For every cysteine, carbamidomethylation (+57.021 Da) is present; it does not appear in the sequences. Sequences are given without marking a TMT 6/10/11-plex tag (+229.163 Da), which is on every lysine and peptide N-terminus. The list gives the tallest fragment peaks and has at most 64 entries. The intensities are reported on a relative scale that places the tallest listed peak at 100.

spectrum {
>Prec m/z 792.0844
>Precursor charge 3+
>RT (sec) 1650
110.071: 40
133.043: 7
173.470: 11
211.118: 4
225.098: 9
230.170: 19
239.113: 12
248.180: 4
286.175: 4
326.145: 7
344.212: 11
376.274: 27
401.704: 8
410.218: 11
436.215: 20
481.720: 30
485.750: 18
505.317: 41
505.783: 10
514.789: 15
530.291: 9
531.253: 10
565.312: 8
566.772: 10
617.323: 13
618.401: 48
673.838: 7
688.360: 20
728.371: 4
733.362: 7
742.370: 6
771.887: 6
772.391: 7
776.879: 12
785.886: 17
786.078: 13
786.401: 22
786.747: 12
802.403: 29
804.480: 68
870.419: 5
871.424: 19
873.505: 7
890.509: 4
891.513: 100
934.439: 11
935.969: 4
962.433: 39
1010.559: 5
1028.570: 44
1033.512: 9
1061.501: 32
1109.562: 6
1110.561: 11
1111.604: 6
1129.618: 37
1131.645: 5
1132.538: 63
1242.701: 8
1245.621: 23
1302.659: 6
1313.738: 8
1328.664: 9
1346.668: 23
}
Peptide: NWSANCVAITHSWLEK (near certain)
Mods: only the fixed ones | Monoisotopic mass: 2373.2305 Da | Share of listed intensity explained: 80% | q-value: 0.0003 | Taxon: Chaetomium thermophilum | Order not shown by the fragments: none
Peak assignments:
110.071,imm H
133.043,imm C(cam)
211.118,TH-CO internal
225.098,HS internal
230.170,cleaved tag
239.113,TH internal
286.175,AIT internal
326.145,THS internal
344.212,b1
376.274,y1
505.317,y2
505.783,y6-H2O^2
514.789,y6^2
530.291,b2
565.312,y7^2
617.323,b3
618.401,y3
688.360,b4
733.362,b11-H2O^2
742.370,b11^2
776.879,b12-H2O^2
785.886,b12^2
786.078,precursor-H2O^3
786.401,precursor-NH3^3
802.403,b5
804.480,y4
873.505,y5-H2O
891.513,y5
934.439,a6
962.433,b6
1010.559,y6-H2O
1028.570,y6
1033.512,a7
1061.501,b7
1111.604,y7-H2O
1129.618,y7
1132.538,b8
1242.701,y8
1245.621,b9
1313.738,y9
1328.664,b10-H2O
1346.668,b10

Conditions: The sample originates from Thermochaetoides thermophila. Sample details: strain: CGMCC 3.17990; material: mycelium; medium: CCM medium; time: 3 days growth; temperature: 30, 50 and 55 °C mixed in one TMT set; fraction: 18. Digest: trypsin. Tandem mass spectra were obtained on Q Exactive Plus by means of HCD fragmentation.